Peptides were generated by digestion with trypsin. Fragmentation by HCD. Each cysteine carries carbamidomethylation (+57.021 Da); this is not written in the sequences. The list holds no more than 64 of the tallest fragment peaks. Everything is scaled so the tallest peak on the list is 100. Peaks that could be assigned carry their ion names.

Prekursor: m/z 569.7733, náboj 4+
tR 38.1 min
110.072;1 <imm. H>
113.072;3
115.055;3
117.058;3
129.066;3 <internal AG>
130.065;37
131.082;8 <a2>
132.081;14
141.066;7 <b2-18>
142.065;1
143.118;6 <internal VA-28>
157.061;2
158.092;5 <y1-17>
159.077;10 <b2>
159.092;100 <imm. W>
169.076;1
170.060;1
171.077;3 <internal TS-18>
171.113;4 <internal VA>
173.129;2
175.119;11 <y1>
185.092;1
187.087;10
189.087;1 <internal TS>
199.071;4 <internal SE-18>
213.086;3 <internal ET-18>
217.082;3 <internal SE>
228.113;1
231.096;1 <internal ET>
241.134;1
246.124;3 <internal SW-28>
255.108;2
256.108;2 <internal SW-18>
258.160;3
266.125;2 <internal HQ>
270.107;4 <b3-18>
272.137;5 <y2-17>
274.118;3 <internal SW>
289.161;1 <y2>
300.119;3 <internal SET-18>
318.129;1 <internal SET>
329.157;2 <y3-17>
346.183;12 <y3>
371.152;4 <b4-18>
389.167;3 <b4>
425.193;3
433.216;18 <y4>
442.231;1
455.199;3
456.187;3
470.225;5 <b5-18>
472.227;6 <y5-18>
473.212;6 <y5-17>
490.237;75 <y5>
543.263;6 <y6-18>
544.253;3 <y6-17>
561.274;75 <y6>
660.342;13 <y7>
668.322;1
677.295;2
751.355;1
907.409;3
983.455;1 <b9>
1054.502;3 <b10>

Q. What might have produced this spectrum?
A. ASETVMVHQATTSSWVAGSGNR - 0.99

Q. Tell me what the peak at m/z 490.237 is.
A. m/z 490.237 corresponds to y5, i.e. the last 5 residues (GSGNR), charge 1+.

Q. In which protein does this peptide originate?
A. Sushi domain-containing protein 6 (SUSD6, Q92537), residues 246 to 267.